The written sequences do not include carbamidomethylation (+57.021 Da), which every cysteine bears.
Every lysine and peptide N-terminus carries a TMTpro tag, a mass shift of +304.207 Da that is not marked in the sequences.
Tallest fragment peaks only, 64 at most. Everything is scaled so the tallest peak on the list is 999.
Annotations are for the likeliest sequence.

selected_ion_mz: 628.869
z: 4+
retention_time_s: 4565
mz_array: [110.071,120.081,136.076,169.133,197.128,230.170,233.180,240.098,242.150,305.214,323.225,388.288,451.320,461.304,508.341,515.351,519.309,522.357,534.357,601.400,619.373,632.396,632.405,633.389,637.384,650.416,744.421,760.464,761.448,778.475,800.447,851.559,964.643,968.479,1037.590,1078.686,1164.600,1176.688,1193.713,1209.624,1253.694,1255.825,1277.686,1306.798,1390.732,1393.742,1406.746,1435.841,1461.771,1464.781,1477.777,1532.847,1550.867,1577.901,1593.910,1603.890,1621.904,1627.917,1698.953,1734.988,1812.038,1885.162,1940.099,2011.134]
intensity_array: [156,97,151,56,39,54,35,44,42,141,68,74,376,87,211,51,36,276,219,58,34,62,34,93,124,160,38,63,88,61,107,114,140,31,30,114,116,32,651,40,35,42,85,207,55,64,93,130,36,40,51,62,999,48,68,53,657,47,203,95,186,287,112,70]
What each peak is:
ion	m/z
internal LQ	242.150
whole tag	305.214
y1	451.320
y2	522.357
y3-H2O	632.405
y3-NH3	633.389
y3	650.416
y4-H2O	760.464
y4-NH3	761.448
y4	778.475
b2	851.559
b3	964.643
b4	1078.686
b5-NH3	1176.688
b5	1193.713
b6	1306.798
b7	1435.841
b8-H2O	1532.847
b8	1550.867
a9	1593.910
b9-H2O	1603.890
b9	1621.904
b10	1734.988
Sequence: NKLNDLEDALQQAK (99%)
Modifications: only the fixed ones; Chemical formula: C91[13C]21H189N23[15N]6O34; Backbone bonds with an ion: 12 of 13; Species: Homo sapiens

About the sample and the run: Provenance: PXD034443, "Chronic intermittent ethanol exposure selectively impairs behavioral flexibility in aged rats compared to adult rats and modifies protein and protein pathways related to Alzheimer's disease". The sample analysed here came from Rattus norvegicus. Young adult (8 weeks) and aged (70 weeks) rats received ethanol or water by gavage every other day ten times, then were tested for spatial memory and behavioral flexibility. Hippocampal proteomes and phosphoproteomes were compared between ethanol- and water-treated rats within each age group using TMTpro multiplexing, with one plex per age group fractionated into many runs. Sample conditions: material: hippocampus; time: aged (70 weeks old at start); tmt mix: ethanol gavage and water gavage rats; fraction: 6. The peptides come from proteins digested with trypsin. The mass spectrometer used for acquisition was Q Exactive HF.